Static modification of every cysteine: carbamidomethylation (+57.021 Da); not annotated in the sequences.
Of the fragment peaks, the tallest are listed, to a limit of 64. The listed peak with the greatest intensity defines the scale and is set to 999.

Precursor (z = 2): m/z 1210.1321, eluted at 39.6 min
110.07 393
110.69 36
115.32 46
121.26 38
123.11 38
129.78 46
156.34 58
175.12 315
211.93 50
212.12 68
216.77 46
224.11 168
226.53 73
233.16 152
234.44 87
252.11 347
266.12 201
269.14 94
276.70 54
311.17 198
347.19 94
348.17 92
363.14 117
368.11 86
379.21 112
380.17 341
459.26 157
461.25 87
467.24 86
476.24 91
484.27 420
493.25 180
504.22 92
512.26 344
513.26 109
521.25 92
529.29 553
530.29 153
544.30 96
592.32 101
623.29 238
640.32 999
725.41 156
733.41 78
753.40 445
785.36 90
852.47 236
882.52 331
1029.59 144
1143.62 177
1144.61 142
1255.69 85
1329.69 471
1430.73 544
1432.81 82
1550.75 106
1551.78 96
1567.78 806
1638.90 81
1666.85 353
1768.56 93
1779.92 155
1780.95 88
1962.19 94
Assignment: FINHQIVHTGENFPNVLNVAR, very strong
Modifications: none
Precursor error: -2.5 ppm
Bond coverage: 11 of 20
Observed mass: 2418.250 Da
Residues the ladder does not order: F1-H4, G10-E11, P14-L17, N18-A20
Identified fragments: 110.07: imm(H), 175.12: y1, 224.11: int(NH-CO), 233.16: a2, 252.11: int(NH), 266.12: int(HQ), 311.17: int(PNV), 379.21: int(HQI), 380.17: int(NHQ), 459.26: y4, 484.27: a4, 493.25: int(INHQ), 512.26: b4, 623.29: b5-NH3, 640.32: b5, 725.41: a6, 753.40: b6, 852.47: b7, 882.52: y8, 1029.59: y9, 1143.62: y10, 1329.69: y12, 1430.73: y13, 1550.75: y14-NH3, 1567.78: y14, 1666.85: y15, 1779.92: y16

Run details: Sample details: run type: standard. MS2 fragmentation method: HCD. The sample consists of synthetic peptides.